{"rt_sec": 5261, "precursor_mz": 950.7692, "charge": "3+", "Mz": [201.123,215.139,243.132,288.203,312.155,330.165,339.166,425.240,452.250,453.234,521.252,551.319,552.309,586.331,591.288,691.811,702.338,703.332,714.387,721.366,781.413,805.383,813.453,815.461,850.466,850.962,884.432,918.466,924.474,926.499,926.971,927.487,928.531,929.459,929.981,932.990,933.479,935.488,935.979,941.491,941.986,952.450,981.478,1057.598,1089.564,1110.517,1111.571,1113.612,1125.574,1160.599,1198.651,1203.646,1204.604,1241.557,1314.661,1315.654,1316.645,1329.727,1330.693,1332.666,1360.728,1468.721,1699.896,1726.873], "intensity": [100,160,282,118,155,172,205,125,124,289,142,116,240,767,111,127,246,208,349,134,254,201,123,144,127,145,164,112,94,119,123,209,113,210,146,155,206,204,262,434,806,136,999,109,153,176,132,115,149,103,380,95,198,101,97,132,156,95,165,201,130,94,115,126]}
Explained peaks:
521.252,y5
691.811,b10++
721.366,y7
805.383,b6
884.432,y8
952.450,b7
981.478,y9
1110.517,y10
1241.557,y11
1468.721,y13
Sequence: YDEQIRFPWM[+15.9949]LNMEPYTVSGMAR
Conf.: 90%
Chemical formula: C127H188N32O37S3
Mass error: -4.1 ppm
Bond coverage: 9 of 22
Protein: Ubiquitin carboxyl-terminal hydrolase 24 (USP24, Q9UPU5)
Neutral mass: 2849.286 Da

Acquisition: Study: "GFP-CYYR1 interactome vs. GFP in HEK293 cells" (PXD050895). organism=Homo sapiens. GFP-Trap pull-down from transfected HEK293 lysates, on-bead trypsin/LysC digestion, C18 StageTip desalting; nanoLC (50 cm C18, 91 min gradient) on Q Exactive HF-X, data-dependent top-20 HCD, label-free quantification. Digestion enzyme: trypsin. Instrument: Q Exactive HF-X, HCD.